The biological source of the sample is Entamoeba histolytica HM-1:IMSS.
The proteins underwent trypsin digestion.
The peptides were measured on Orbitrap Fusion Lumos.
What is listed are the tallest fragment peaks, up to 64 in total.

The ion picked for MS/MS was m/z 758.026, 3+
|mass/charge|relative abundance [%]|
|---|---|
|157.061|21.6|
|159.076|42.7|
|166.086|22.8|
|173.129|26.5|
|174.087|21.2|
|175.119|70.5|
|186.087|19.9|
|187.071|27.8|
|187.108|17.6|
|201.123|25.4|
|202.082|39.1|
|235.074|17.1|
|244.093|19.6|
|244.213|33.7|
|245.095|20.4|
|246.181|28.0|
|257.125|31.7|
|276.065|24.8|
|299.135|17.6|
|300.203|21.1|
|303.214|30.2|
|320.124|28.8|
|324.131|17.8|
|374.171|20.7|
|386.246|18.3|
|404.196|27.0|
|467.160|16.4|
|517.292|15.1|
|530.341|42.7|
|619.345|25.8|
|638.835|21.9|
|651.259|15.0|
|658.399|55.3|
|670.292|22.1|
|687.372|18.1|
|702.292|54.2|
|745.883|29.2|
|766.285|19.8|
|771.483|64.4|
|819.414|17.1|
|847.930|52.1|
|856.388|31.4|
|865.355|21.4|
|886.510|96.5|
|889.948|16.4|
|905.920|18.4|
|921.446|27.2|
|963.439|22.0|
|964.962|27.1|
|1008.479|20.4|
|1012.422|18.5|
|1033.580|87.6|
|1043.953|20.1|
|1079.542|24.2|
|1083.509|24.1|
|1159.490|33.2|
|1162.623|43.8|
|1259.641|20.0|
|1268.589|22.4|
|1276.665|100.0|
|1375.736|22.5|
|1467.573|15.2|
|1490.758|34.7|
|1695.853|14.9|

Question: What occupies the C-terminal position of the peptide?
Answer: Arginine, symbol R.

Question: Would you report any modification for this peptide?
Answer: Yes: oxidation on M6.

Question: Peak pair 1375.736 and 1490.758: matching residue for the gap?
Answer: For a gap of 115.022, the match is aspartate (D), with residue mass 115.027.

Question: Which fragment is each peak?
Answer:
y10	1276.665
y7	886.510
y8	1033.580
y1	175.119
y6	771.483
y5	658.399
y14 2+	847.930
y9	1162.623
y4	530.341
int NS	202.082
y12	1490.758
b3	257.125
y2	303.214
y12 2+	745.883
int GFD	320.124
y15 2+	921.446
y16 2+	964.962
y11	1375.736
y10 2+	638.835
int NS-CO	174.087
y17 2+	1008.479
y10-NH3	1259.641
int AN	186.087
int NE	244.093
y6 2+	386.246
int SM(ox)	235.074
y13 2+	819.414
int M(ox)GFD	467.160
y8 2+	517.292

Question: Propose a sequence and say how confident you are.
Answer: AANSSM(ox)GFDVNEFDLQNIKR (almost certain, 99%)

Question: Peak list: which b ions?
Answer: b3.

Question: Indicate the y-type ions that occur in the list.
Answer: y1, y2, y4, y5, y6, y7, y8, y9, y10, y11, y12, y13, y14, y15, y16 and y17.

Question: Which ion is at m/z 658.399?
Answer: m/z 658.399 is due to y5, that is, the last 5 residues (QNIKR), charge 1+.

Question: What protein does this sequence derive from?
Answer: Nucleolar protein 56 (EHI_122740, C4M5N2), residues 241 to 260.